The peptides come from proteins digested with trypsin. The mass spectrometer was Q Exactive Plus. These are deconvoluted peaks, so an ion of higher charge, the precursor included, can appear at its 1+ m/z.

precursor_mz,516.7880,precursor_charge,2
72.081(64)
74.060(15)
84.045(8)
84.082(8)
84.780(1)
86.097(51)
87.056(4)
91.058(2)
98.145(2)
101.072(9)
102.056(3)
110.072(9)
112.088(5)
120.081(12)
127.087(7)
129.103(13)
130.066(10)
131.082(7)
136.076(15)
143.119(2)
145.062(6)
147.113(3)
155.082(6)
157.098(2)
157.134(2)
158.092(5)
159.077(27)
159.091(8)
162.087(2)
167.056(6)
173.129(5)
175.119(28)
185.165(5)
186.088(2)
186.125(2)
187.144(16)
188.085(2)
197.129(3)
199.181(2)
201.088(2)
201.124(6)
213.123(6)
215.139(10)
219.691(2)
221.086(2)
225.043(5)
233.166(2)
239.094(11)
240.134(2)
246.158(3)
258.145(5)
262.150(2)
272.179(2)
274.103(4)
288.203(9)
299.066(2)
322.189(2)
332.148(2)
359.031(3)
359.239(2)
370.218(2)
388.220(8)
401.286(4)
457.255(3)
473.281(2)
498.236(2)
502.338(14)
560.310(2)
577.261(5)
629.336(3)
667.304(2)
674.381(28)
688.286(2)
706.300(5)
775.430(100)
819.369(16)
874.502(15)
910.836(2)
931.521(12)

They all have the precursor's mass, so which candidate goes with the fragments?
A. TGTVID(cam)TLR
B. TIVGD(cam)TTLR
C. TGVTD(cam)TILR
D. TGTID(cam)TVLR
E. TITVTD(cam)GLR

Candidate C. b and y ion matches: 6 for A, 4 for B, 11 for C, 5 for D and 4 for E.

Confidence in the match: fairly high, 90%
Ion assignments:
175.12  y1
288.20  y2
401.29  y3
502.34  y4
674.38  y5
775.43  y6
388.22  y6^2+
874.50  y7
931.52  y8
159.08  b2
258.15  b3
158.09  y1-17
457.26  y8-18^2+
240.13  b3-18
74.06  a1
131.08  a2
129.10  GV-28 internal
157.10  GV internal
173.13  VT-28 internal
187.14  TI-28 internal
197.13  TI-18 internal
201.12  VT internal
215.14  TI internal
274.10  TD(cam) internal
72.08  immonium V
86.10  immonium L/I
112.09  immonium R-17